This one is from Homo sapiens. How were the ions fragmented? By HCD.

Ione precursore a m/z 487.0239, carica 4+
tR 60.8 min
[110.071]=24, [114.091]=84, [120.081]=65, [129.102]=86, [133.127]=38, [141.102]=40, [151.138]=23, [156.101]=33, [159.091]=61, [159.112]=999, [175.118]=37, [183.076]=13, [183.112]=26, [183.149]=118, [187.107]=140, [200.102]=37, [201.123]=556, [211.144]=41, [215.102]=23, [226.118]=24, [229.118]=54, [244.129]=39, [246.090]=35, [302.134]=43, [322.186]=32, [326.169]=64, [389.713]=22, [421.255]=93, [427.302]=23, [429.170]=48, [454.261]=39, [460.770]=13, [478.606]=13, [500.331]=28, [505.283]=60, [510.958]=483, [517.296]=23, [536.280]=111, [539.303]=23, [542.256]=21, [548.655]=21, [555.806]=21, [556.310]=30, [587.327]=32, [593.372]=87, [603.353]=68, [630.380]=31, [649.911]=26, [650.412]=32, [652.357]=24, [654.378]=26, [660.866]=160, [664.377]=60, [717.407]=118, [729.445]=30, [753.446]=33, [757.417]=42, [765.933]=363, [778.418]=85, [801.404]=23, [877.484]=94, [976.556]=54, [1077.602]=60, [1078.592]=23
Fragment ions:
- y1, 175.118
- y2, 322.186
- y3, 421.255
- y4, 536.280
- y5, 664.377
- y6, 778.418
- y6++, 389.713
- y7, 877.484
- y8, 976.556
- y9, 1077.602
- y9++, 539.303
- y10++, 603.353
- y11++, 660.866
- y12++, 717.407
- y12+++, 478.606
- y13++, 765.933
- y13+++, 510.958
- y14+++, 548.655
- b2, 187.107
- b3, 302.134
- y11-NH3++, 652.357
- y13-NH3++, 757.417
- a2, 159.112
- internal TV-H2O, 183.112
- internal IP-CO, 183.149
- internal TV, 201.123
- internal IP, 211.144
- internal VD, 215.102
- internal DI, 229.118
- internal DK, 244.129
- internal DIP, 326.169
- internal PLDKTV, 654.378
- F immonium, 120.081
Assignment: SVDIPLDKTVVNKDVFR
Match probability: 99%
Modifications: none
Formula: C87H145N23O27
Calculated mass: 1944.0680 Da
Protein match: Large ribosomal subunit protein eL27 (RPL27, P61353)
Location: 86-102
Species: Homo sapiens
Measured neutral mass: 1944.066 Da